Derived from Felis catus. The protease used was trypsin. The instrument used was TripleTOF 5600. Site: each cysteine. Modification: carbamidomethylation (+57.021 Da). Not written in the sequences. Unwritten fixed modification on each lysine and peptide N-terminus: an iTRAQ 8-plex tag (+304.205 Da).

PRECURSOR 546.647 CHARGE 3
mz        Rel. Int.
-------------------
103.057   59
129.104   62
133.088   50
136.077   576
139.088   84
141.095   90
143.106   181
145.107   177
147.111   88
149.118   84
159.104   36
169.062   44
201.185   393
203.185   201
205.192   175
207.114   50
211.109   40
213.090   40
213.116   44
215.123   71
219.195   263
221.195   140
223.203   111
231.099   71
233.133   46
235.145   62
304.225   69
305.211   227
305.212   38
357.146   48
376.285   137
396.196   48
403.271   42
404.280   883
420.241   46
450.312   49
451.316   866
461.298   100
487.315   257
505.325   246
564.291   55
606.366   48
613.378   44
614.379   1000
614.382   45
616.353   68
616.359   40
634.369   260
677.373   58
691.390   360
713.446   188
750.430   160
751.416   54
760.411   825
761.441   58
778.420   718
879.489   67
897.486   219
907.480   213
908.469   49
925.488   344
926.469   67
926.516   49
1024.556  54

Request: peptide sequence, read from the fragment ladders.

The precursor has m/z 546.647 and charge 3+, which gives a neutral mass of 1636.919 Da.

The y ladder begins at 19.018 (water plus a proton) and is read from the C-terminus:
y1 451.316: +432.298 = K(+304.21)
y2 614.382: +163.066 = Y
y3 713.446: +99.064 = V
Delta (MH+ - last y): 924.48 = a gap (residues unknown)

From the N-terminus, the b series, with one proton (1.007) as its origin:
b1 404.280: +403.273 = V with the terminal +304.21
b2 505.325: +101.045 = T
b3 634.369: +129.044 = E
b4 691.390: +57.021 = G
b5 778.420: +87.030 = S
b6 925.488: +147.068 = F
b7 1024.556: +99.068 = V
Going from the last b ion to the whole peptide (MH+ minus water): 595.36 = a gap that could be K(+304.21) + Y

The peptide assignment is VTEGSFVYK, for which the calculated mass is 1636.929 Da.

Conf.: near certain
Labelled peaks: 136.077 [immonium Y]; 305.211 [tag ion]; 376.285 [a1+]; 404.280 [b1+]; 451.316 [y1+]; 487.315 [b2-H2O+]; 505.325 [b2+]; 614.382 [y2+]; 616.359 [b3-H2O+]; 634.369 [b3+]; 691.390 [b4+]; 713.446 [y3+]; 750.430 [a5+]; 760.411 [b5-H2O+]; 778.420 [b5+]; 907.480 [b6-H2O+]; 925.488 [b6+]; 1024.556 [b7+]